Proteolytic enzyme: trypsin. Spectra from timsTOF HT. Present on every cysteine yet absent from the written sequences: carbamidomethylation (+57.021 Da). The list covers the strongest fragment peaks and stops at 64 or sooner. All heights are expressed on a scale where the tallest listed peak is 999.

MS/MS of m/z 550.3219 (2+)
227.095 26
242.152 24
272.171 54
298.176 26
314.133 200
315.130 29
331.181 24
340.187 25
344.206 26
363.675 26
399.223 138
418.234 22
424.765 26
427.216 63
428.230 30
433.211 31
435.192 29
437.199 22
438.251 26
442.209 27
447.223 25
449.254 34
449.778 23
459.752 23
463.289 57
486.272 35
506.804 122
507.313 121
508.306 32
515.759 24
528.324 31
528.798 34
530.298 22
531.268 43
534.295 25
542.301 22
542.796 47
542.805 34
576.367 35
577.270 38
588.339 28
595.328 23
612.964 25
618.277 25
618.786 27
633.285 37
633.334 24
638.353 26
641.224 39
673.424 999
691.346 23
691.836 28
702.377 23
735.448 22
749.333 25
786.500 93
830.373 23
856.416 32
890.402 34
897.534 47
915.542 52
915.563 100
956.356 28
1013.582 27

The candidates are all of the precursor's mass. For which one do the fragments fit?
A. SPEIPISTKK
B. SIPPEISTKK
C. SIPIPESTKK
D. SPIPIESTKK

A: SPEIPISTKK.

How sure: high
Annotation:
- 298.176: int(PIS)
- 314.133: b3
- 340.187: int(PEI)
- 399.223: a4
- 427.216: b4
- 463.289: y4
- 506.804: y9(2+)
- 576.367: y5
- 673.424: y6
- 786.500: y7
- 897.534: y8-H2O
- 915.542: y8